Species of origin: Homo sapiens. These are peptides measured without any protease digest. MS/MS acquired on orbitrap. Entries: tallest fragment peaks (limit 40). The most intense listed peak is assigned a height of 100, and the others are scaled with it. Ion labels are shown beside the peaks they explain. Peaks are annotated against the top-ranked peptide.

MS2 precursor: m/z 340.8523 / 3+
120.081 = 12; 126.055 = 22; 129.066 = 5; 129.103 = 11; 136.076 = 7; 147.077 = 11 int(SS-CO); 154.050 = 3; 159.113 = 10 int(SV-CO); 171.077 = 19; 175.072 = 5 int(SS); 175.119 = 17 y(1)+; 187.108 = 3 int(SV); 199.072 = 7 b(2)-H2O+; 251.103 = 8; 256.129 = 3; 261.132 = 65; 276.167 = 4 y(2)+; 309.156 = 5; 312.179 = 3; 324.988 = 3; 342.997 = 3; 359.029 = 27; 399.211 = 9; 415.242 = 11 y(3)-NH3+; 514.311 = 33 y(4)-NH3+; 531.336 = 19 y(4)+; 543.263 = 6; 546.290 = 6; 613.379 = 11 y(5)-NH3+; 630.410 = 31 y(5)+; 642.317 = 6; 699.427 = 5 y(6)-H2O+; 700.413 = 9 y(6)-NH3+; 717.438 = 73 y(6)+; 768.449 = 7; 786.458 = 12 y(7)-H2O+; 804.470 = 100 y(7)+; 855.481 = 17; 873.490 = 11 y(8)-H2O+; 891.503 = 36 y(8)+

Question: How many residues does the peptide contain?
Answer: Number of residues: 9.

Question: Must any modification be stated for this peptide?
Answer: No.

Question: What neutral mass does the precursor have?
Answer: The calculation (m/z − 1.00728) × 3 returns 1019.535 Da.

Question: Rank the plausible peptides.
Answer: ESSSVVRTR [0.99]

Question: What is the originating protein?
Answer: PH-interacting protein (PHIP, Q8WWQ0), residues 1499 to 1507.